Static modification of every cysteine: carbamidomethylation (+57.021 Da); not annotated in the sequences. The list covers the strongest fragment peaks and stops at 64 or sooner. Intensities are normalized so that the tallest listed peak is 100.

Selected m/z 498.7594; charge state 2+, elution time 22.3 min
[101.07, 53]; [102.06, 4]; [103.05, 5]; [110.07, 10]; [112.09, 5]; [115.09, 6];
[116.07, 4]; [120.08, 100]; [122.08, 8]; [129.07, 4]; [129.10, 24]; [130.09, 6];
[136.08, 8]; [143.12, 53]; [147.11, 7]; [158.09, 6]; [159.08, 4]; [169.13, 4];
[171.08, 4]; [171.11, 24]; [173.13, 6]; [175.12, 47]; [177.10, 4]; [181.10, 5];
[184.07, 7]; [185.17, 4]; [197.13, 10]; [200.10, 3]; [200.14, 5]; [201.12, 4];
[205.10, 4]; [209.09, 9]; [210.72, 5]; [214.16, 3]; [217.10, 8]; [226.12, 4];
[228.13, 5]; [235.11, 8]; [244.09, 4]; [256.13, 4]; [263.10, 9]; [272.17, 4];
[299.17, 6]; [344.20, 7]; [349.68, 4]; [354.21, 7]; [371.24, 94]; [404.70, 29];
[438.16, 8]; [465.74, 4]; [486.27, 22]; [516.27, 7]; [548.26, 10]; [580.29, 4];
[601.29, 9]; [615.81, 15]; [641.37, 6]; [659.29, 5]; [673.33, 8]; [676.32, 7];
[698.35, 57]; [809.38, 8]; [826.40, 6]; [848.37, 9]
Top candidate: AVQPDDPVR (near certain, 99%)
Mods: none
Precursor error: +0.6 ppm
Share of listed intensity explained: 55%
Precursor neutral mass: 995.504 Da
Fragment annotation:
* 371.24 = y3
* 698.35 = y6
* 101.07 = imm Q
* 143.12 = a2
* 175.12 = y1
* 404.70 = y7-H2O^2
* 171.11 = b2
* 486.27 = y4
* 197.13 = PV internal
* 601.29 = y5
* 809.38 = y7-NH3
* 354.21 = y3-NH3
* 158.09 = y1-NH3
* 299.17 = b3
* 826.40 = y7
* 228.13 = VQ internal
* 112.09 = imm R-NH3
* 200.14 = VQ-CO internal
* 349.68 = y6^2
* 226.12 = QP internal
* 169.13 = PV-CO internal

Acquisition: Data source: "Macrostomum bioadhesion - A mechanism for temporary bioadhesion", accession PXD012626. Sample origin: Macrostomum lignano. The study identifies the proteins behind temporary adhesion in the flatworm Macrostomum lignano. Adhesive footprints from intact and tail-amputated worms, deglycosylated tail tissue, and lectin PNA pull-downs with blocked-lectin controls were analysed by LC-MS/MS after digestion with different proteases. Sample details: strain: DV1. The sample was digested using trypsin. Spectra were acquired by HCD fragmentation; the instrument was Q Exactive.